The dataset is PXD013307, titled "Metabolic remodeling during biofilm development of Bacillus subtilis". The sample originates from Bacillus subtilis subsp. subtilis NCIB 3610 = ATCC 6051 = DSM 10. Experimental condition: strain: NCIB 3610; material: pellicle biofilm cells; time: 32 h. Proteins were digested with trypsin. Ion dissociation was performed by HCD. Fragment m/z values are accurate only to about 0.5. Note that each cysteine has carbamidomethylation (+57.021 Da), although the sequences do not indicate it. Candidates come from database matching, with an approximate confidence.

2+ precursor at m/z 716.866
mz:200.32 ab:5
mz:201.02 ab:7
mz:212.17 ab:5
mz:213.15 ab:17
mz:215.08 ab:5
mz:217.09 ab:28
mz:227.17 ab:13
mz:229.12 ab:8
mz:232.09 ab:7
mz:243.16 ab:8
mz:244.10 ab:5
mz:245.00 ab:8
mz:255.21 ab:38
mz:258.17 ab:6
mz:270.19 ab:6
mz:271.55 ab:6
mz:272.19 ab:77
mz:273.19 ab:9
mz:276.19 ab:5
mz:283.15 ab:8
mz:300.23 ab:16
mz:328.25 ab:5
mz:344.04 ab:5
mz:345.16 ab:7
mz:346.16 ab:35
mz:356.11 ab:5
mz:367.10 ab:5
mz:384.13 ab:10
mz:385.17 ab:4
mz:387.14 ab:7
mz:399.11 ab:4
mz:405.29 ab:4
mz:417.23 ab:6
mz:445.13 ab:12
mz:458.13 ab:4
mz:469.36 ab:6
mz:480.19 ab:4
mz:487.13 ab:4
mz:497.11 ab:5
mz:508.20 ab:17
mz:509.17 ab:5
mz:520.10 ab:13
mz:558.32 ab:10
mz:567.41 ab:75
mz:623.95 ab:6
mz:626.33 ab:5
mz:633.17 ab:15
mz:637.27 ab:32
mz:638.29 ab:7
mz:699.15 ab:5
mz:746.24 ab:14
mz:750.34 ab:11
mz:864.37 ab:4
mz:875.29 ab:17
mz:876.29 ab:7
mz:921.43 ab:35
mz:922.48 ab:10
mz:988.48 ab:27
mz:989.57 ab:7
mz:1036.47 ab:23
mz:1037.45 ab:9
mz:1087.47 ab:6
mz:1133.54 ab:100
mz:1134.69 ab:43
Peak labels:
232.09: y2 +GR
345.16: y3 +L
508.20: y4 +Y
637.27: y5 +E
750.34: y6 +I
864.37: y7 +N
921.43: y8 +G
1036.47: y9 +D
1133.54: y10 +P
567.41: y10++
623.95: y11++ +L
300.23: b2 +WL
215.08: y2-NH3
328.25: y3-NH3
558.32: y10-H2O++
283.15: b2-NH3
272.19: a2
509.17: y4 isotope
638.29: y5 isotope
922.48: y8 isotope
1037.45: y9 isotope
1134.69: y10 isotope
Candidate: WLPDGNIEYLGR
Chance of being right: 99%
Modified residues: none; Molecular formula: C66H97N17O19; Bond coverage: 10 of 11; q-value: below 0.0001; Measured neutral mass: 1431.717 Da; Order not shown by the fragments: G11-R12